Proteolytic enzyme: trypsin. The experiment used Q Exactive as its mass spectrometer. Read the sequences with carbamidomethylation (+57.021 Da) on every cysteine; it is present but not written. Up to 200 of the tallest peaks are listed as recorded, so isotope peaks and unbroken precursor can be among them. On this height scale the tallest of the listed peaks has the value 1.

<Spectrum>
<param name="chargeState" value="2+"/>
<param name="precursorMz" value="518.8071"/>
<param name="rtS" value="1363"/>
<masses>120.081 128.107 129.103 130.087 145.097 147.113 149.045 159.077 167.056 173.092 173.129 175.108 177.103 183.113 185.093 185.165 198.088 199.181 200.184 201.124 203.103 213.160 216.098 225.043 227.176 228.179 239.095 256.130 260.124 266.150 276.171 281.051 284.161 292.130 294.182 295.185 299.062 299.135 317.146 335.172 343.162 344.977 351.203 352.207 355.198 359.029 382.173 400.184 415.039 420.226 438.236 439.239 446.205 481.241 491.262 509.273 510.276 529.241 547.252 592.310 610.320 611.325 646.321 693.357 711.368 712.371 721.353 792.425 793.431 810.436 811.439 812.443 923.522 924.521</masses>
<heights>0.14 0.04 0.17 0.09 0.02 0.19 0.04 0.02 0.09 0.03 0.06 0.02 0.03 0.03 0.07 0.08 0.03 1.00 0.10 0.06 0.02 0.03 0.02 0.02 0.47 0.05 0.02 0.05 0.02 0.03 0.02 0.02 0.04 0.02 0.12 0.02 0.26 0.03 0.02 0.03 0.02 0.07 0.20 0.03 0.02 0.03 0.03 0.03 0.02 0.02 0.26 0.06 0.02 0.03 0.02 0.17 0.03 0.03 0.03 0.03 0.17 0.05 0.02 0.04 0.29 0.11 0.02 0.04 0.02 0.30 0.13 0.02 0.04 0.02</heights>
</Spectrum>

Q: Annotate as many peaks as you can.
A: 147.113: y1 +K, 294.182: y2 +F, 351.203: y3 +G, 438.236: y4 +S, 509.273: y5 +A, 610.320: y6 +T, 711.368: y7 +T, 810.436: y8 +V, 923.522: y9 +L, 227.176: b2 +LL, 129.103: y1-H2O, 130.087: y1-NH3, 276.171: y2-H2O, 420.226: y4-H2O, 491.262: y5-H2O, 592.310: y6-H2O, 693.357: y7-H2O, 792.425: y8-H2O, 199.181: a2, 145.097: int(TA-CO), 159.077: int(AS), 173.092: int(TA), 173.129: int(VT-CO), 175.108: int(TT-CO), 183.113: int(VT-H2O), 185.093: int(TT-H2O), 185.165: int(LV-CO), 198.088: int(ASG-H2O), 201.124: int(VT), 203.103: int(TT), 213.160: int(LV), 216.098: int(ASG), 260.124: int(TAS), 292.130: int(SGF), 317.146: int(TASG), 120.081: Imm-F, 200.184: a2 M+1, 228.179: b2 M+1, 295.185: y2 M+1, 352.207: y3 M+1, 439.239: y4 M+1, 510.276: y5 M+1, 611.325: y6 M+1, 712.371: y7 M+1, 793.431: y8-H2O M+1, 811.439: y8 M+1, 812.443: y8 M+2, 924.521: y9 M+1

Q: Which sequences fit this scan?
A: LLVTTASGFK (99%)